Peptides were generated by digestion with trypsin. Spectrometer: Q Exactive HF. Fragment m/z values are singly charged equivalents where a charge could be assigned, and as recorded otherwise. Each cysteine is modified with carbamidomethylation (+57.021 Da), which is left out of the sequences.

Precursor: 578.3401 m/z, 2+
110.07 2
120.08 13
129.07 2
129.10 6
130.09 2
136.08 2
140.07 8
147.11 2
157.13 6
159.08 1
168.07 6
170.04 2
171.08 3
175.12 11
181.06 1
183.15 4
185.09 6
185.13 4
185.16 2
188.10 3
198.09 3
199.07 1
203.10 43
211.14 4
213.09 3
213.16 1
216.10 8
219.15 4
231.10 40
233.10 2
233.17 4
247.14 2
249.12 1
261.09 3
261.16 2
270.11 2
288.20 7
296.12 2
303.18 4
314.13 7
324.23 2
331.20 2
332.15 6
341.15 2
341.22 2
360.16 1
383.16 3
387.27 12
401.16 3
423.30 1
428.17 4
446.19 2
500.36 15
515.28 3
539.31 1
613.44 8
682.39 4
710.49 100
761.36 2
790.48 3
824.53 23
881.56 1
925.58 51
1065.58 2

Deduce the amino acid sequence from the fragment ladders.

Precursor neutral mass is 1154.666 Da (m/z 578.3401, charge state 2+).

y ladder from the C-terminus, baseline water + proton = 19.018:
y1 175.12: +156.10 = R
y2 288.20: +113.08 = L/I
y3 387.27: +99.07 = V
y4 500.36: +113.09 = L/I
y5 613.44: +113.08 = L/I
y6 710.49: +97.05 = P
y7 824.53: +114.04 = N
y8 925.58: +101.05 = T
From the end of the y ladder to the whole peptide (MH+): 230.09 = possibly E + T, or M + V (order not shown)

The b ions, taken from the N-terminus, build up from a proton (1.007):
b2 231.10: +230.09 = possibly E + T, or M + V (order not shown)
b3 332.15: +101.05 = T
b4 446.19: +114.04 = N

So far the sequence reads [230.09]TNPLLVLR, with masses in place of the unread parts. Read L as L or I.

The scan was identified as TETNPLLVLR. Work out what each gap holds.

TE accounts for the 230.09 gap (calc. 230.090).
The peptide's calculated mass is 1154.666 Da.

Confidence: 99%
Fragment annotation: y1 at 175.12 | internal-PL-28 at 183.15 | internal-LV-28 at 185.16 | internal-TN-28 at 188.10 | internal-TN-18 at 198.09 | a2 at 203.10 | internal-PL at 211.14 | b2-18 at 213.09 | internal-LV at 213.16 | internal-TN at 216.10 | b2 at 231.10 | y2 at 288.20 | b3-18 at 314.13 | internal-PLL at 324.23 | b3 at 332.15 | y3 at 387.27 | internal-PLLV at 423.30 | b4 at 446.19 | y4 at 500.36 | y5 at 613.44 | y6 at 710.49 | y7 at 824.53 | y8 at 925.58